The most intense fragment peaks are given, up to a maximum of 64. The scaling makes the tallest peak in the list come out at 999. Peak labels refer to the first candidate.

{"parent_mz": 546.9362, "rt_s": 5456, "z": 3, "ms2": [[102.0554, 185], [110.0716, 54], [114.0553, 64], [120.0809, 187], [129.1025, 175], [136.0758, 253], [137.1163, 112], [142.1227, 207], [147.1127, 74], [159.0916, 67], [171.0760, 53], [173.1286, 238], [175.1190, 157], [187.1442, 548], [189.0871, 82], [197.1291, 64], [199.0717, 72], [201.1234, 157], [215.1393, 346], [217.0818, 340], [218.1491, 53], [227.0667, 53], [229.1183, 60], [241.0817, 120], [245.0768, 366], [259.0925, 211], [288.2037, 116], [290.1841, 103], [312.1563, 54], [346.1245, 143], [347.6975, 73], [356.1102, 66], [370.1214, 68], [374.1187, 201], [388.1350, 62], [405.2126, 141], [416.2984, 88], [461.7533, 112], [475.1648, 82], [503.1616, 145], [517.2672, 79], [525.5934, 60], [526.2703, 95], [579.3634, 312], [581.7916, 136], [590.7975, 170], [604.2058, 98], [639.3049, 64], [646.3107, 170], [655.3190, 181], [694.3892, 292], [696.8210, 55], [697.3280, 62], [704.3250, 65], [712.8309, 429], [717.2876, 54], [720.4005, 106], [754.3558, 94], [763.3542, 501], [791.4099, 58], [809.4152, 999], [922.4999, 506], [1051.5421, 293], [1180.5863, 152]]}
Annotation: 102.0554 imm E, 136.0758 imm Y, 175.1190 y1, 187.1442 a2, 189.0871 internal TD-CO, 197.1291 b2-H2O, 199.0717 internal TD-H2O, 201.1234 internal LN[Deamidated]-CO, 215.1393 b2, 217.0818 internal TD, 227.0667 internal DE-H2O, 229.1183 internal LN[Deamidated], 241.0817 internal EE-H2O, 245.0768 internal DE, 259.0925 internal EE, 288.2037 y2, 290.1841 y4++, 312.1563 b3-H2O, 346.1245 internal TDE, 347.6975 y5++, 356.1102 internal DEE-H2O, 374.1187 internal DEE, 388.1350 internal EEE, 405.2126 y6++, 416.2984 y3, 461.7533 y7++, 475.1648 internal TDEE, 503.1616 internal DEEE, 517.2672 y8-H2O++, 526.2703 y8++, 579.3634 y4, 581.7916 y9-H2O++, 590.7975 y9++, 646.3107 y10-H2O++, 655.3190 y10++, 694.3892 y5, 712.8309 y11++, 717.2876 b6, 754.3558 y12-H2O++, 763.3542 y12++, 791.4099 y6-H2O, 809.4152 y6, 922.4999 y7, 1051.5421 y8, 1180.5863 y9
Top hit: ITDEEELN[Deamidated]DYKLR (very high, 99%)
Mods: deamidation on N8
Formula: C70H111N17O28
Theoretical neutral mass: 1637.7784 Da
Bonds covered: 12 of 12
Source protein: Crooked neck-like protein 1 (CRNKL1, Q9BZJ0)
Protein's organism: Homo sapiens
Order taken from the database: none

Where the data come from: The sample comes from Homo sapiens. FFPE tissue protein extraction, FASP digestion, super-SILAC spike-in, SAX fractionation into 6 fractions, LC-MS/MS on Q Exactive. enzyme=trypsin. The data were collected using HCD fragmentation.